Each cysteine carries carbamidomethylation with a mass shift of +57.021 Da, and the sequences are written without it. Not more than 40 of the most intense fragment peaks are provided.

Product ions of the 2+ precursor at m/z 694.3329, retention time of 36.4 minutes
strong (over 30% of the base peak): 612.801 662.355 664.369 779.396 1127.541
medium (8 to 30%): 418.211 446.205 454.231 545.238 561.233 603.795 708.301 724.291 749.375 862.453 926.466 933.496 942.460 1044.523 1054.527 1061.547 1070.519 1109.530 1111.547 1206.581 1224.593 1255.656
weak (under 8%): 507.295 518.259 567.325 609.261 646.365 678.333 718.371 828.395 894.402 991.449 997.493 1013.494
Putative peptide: no confident match

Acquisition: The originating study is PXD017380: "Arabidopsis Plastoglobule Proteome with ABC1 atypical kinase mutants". Sample from Arabidopsis thaliana. Recorded for this sample: strain: Col-0; time: 2.5 weeks growth; medium: soil, 16 hour photoperiod. The digesting enzyme was trypsin. The data come from Q Exactive.